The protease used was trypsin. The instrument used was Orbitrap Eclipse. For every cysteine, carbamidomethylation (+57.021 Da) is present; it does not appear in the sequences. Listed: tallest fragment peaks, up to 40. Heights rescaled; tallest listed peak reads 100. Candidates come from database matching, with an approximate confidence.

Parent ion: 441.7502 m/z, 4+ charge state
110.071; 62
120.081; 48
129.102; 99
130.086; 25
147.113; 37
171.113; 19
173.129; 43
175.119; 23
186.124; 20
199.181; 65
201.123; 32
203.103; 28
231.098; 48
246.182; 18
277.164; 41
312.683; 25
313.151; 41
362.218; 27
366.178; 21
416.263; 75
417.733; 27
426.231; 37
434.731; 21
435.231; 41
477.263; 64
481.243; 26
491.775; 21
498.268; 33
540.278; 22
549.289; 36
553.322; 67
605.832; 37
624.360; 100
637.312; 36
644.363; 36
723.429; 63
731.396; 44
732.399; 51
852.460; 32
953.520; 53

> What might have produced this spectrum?
1. GKPTNLSITEVAHGLAR (99%)

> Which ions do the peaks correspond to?
110.071  immonium H
171.113  int VA
173.129  int LS-CO
175.119  y1
186.124  b2
201.123  int LS
203.103  int TE-CO
231.098  int TE
277.164  y5²⁺
312.683  y6²⁺
313.151  int PTN
362.218  y7²⁺
416.263  y4
417.733  y8-H2O²⁺
477.263  y9²⁺
481.243  b5-NH3
498.268  b5
553.322  y5
624.360  y6
723.429  y7
732.399  y14-H2O²⁺
953.520  y9

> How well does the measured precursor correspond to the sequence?
Referenced to the computed m/z of 441.7495, the error is +1.5 ppm.

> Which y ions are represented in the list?
y1, y4, y5, y6, y7 and y9.